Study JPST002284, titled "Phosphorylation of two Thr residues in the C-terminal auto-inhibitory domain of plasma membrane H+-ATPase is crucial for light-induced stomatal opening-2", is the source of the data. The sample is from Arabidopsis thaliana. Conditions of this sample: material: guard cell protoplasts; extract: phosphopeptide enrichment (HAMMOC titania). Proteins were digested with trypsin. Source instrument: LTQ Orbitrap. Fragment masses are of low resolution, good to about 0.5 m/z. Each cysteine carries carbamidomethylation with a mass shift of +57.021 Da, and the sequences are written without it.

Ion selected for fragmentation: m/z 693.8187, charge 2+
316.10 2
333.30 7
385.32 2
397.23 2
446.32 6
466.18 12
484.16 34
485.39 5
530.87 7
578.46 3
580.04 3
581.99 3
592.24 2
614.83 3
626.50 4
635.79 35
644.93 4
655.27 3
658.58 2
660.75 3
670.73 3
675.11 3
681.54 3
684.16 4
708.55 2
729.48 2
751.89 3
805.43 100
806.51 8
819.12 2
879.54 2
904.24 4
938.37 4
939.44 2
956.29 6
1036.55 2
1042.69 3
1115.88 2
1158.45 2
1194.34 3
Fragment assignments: 333.30 y3, 385.32 b4-H3PO4, 446.32 y4, 466.18 b4-NH3, 484.16 b5-H3PO4, 530.87 y10-H3PO4²⁺, 708.55 y6, 805.43 y7, 806.51 y7+i, 956.29 b9-H3PO4, 1036.55 b9-H2O, 1158.45 y10
Proposed sequence: DLSS(+79.97)VPDFLSAR 75%; alternatively DLS(+79.97)SVPDFLSAR 25%
The peaks do not settle the modification site.
Precursor neutral mass: 1385.623 Da